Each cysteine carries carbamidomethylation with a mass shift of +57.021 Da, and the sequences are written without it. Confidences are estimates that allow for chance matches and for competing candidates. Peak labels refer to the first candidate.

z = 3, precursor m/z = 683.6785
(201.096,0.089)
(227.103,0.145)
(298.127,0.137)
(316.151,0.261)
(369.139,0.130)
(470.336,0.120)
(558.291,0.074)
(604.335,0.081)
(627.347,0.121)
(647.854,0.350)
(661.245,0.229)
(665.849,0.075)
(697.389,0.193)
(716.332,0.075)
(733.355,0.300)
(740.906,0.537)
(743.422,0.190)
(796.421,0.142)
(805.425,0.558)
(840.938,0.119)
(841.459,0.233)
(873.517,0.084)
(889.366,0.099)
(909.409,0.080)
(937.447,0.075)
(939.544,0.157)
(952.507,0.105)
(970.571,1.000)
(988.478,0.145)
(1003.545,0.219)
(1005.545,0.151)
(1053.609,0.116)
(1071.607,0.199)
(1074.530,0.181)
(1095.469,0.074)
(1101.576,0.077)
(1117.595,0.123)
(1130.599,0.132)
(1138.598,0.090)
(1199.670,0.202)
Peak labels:
604.335,y12++
647.854,y13++
697.389,y14++
740.906,y15++
805.425,y16++
840.938,y17++
369.139,b4
796.421,y16-H2O++
316.151,ESV internal
Candidate: [-17.0265]-QADAAESVSSGGALLHRPGSR [0.90]
Mods: cyclisation to pyroglutamate on the N-terminus | Error: +4.9 ppm | Bond coverage: 6 of 20 | Protein's organism: Toxoplasma gondii | Neutral mass: 2048.014 Da | Order taken from the database: Q1-A4, S10-R21

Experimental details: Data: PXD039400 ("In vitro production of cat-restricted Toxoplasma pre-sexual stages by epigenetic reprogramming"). The study covers Homo sapiens and Toxoplasma gondii RH. The protease used was trypsin. What were the spectra measured on? Q Exactive HF.